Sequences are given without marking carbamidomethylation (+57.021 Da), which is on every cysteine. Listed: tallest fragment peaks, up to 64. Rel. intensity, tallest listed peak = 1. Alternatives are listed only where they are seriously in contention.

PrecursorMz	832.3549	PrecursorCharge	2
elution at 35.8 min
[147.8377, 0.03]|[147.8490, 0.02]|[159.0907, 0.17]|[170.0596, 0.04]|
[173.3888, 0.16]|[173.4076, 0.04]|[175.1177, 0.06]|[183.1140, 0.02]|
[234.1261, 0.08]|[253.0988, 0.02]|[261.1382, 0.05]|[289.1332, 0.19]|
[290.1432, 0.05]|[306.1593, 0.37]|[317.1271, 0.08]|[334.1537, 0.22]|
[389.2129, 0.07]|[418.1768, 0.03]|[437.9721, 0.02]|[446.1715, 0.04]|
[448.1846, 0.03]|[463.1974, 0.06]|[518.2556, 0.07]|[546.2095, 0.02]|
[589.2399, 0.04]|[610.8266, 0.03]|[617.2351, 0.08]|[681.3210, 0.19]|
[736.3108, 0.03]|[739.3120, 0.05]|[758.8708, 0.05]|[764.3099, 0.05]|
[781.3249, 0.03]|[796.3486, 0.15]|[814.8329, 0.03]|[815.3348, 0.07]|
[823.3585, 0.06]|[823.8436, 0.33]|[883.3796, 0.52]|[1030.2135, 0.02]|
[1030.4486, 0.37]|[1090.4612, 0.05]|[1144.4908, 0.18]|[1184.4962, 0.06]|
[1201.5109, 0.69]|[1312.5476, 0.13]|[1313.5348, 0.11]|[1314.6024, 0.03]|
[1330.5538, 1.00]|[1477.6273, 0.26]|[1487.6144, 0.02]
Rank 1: WFEGNFSDYEVDR
Certainty: secure, 99%
Theoretical neutral mass: 1662.6951 Da
Precursor mass error: +0.1 ppm
Matched intensity: 82%
Cleavages seen: 12 of 12
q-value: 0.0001
Protein's organism: Ferrimicrobium acidiphilum
Measured neutral mass: 1662.695 Da
Fragment matches: immonium W at 159.0907 | y1 at 175.1177 | y2 at 290.1432 | a2 at 306.1593 | b2 at 334.1537 | y3 at 389.2129 | int(FEGN) at 448.1846 | b3 at 463.1974 | y4 at 518.2556 | b5-NH3 at 617.2351 | y5 at 681.3210 | y12++ at 739.3120 | b6-NH3 at 764.3099 | b6 at 781.3249 | y6 at 796.3486 | parent-H2O++ at 823.3585 | parent-NH3++ at 823.8436 | y7 at 883.3796 | y8 at 1030.4486 | y9 at 1144.4908 | y10-NH3 at 1184.4962 | y10 at 1201.5109 | y11-H2O at 1312.5476 | y11-NH3 at 1313.5348 | y11 at 1330.5538 | y12 at 1477.6273

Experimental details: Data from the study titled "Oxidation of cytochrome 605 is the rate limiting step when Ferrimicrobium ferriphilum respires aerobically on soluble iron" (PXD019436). The sample originates from Ferrimicrobium acidiphilum DSM 19497. The sample: run type: fraction series; strain: DSM 19497; material: cells; fraction: basic reverse phase fraction 09. Proteins were subjected to digestion with trypsin. Instrument: Orbitrap Fusion; fragmentation: HCD.